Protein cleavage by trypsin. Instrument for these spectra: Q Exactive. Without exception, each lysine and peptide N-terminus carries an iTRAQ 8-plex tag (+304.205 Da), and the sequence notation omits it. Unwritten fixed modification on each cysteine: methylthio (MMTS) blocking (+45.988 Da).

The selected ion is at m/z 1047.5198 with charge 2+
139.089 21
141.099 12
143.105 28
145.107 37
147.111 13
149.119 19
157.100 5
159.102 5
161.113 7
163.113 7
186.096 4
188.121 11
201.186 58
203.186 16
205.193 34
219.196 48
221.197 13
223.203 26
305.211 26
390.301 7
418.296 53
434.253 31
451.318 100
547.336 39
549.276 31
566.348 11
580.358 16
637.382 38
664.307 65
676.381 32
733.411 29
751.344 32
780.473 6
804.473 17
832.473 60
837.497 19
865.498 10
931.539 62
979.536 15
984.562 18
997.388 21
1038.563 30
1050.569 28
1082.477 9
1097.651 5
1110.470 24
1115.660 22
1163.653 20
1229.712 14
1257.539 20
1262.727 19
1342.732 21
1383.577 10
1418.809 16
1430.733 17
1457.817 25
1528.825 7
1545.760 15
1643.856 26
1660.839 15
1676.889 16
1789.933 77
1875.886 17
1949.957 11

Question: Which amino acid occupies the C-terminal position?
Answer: K (lysine).

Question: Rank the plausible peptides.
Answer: EDDSPCIFGSIEK 99%

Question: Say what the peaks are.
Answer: y1 = 451.318; y2 = 580.358; y4 = 780.473; y5 = 837.497; y6 = 984.562; y7 = 1097.651; y10 = 1430.733; y11 = 1545.760; b1 = 434.253; b2 = 549.276; b3 = 664.307; b4 = 751.344; b6 = 997.388; b7 = 1110.470; b8 = 1257.539; b10-H2O = 1383.577; a7 = 1082.477; intact tag = 305.211